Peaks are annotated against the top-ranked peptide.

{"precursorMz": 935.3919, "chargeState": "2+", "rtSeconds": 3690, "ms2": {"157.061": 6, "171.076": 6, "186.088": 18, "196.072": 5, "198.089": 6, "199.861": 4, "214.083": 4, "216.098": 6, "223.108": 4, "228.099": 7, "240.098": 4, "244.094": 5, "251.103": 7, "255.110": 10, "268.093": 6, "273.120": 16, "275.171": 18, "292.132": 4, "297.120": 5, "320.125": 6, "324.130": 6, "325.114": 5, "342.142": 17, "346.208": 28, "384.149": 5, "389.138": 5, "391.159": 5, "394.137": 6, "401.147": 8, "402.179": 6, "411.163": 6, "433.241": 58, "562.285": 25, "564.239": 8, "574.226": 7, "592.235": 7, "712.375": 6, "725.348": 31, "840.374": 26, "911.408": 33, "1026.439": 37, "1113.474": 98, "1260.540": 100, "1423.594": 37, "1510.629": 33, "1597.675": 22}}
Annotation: 275.171 -> y3; 346.208 -> y4; 433.241 -> y5; 562.285 -> y6; 725.348 -> y7; 840.374 -> y8; 911.408 -> y9; 1026.439 -> y10; 1113.474 -> y11; 1260.540 -> y12; 1423.594 -> y13; 1510.629 -> y14; 1597.675 -> y15; 186.088 -> b3; 273.120 -> b4; 255.110 -> b4-18; 342.142 -> b5-18; 592.235 -> b7-18; 198.089 -> int. AGS-18; 216.098 -> int. AGS; 223.108 -> int. SY-28; 251.103 -> int. SY
Ranking:
1. GAGSSSYFSDADYESAGAK 99%
Modifications: none
Chemical formula: C79H112N20O33
Calculated monoisotopic mass: 1868.7701 Da
Error: -0.4 ppm
Share of listed intensity explained: 82%
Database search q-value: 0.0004
From protein: NAD(P) transhydrogenase, mitochondrial (THAPSDRAFT_8524, B8C9R3)
Location: 97-115
Precursor neutral mass: 1868.769 Da
Order not shown by the fragments: G1-G3, G17-K19

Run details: Recorded for this sample: organism: Thalassiosira pseudonana; strain: CCMP1335; material: whole cells; treatment: cobalt added (no zinc); time: log phase; medium: EDTA-buffered trace metal seawater medium. The proteins underwent trypsin digestion. Acquisition instrument: Q Exactive.